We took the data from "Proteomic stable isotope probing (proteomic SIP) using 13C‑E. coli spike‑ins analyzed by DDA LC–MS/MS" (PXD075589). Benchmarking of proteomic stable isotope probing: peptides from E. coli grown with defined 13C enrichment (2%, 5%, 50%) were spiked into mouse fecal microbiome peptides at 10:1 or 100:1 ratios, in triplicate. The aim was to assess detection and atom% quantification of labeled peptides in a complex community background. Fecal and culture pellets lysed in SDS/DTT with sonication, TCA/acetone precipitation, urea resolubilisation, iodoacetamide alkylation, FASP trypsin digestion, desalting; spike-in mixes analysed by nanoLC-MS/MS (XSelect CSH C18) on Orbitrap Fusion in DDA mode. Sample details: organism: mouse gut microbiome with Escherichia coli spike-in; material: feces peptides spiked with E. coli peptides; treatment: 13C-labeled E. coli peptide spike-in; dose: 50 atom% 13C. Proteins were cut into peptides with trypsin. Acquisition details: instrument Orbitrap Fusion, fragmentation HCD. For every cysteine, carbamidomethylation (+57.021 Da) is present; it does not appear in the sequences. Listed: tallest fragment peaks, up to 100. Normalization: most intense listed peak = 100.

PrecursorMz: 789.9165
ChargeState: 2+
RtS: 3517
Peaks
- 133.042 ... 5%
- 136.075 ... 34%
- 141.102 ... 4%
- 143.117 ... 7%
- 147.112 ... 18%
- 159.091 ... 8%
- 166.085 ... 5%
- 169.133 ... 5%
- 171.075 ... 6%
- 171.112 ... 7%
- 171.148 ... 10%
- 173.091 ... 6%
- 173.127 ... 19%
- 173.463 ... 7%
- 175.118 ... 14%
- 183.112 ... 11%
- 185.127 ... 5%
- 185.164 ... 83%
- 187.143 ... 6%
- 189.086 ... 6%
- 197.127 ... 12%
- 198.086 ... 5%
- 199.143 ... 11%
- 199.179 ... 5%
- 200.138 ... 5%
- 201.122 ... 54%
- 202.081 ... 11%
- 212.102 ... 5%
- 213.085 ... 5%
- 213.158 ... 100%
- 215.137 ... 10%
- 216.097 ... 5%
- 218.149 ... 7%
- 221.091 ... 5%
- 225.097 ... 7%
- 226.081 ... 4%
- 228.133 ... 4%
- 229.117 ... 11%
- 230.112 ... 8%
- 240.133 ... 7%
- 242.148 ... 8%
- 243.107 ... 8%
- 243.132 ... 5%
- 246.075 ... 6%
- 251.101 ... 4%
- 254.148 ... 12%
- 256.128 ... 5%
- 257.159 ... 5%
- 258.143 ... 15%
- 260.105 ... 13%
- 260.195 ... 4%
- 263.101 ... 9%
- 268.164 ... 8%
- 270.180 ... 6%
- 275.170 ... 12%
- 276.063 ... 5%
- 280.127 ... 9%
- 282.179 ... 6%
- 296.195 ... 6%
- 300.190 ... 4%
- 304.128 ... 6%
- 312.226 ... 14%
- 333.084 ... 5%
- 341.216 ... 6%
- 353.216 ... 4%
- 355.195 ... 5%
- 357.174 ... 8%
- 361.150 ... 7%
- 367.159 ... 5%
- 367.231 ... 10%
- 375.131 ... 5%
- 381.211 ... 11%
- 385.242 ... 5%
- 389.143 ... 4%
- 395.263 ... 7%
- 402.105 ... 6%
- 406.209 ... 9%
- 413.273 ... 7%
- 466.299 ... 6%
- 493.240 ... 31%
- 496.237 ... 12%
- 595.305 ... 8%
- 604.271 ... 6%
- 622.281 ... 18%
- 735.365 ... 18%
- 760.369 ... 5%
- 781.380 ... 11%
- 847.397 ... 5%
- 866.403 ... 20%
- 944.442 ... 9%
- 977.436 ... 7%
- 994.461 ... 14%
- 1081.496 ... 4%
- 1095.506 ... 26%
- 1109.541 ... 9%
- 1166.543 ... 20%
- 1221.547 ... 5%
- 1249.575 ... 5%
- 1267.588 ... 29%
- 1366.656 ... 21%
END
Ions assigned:
147.112	y1
171.148	VV-CO internal
173.091	TA internal
173.127	VT-CO internal
183.112	VT-H2O internal
185.164	a2
199.143	VV internal
201.122	VT internal
212.102	TQ-H2O internal
213.158	b2
215.137	LE-CO internal
230.112	TQ internal
243.132	LE internal
257.159	y2-H2O
258.143	y2-NH3
260.105	QM internal
275.170	y2
282.179	VVT-H2O internal
300.190	VVT internal
312.226	b3
361.150	TQM internal
395.263	b4-H2O
406.209	y3
413.273	b4
466.299	b5-H2O
493.240	y4
604.271	y5-H2O
622.281	y5
735.365	y6
866.403	y7
977.436	y8-NH3
994.461	y8
1095.506	y9
1166.543	y10
1249.575	y11-H2O
1267.588	y11
1366.656	y12
Suggested sequence: IVVTATQMLESMQK (0.99)
Modified residues: none
Chemical formula: C67H119N17O22S2
Calculated mass: 1577.8157 Da
Error: +1.7 ppm
Explained intensity: 59%
Residues the ladder does not order: I1-V2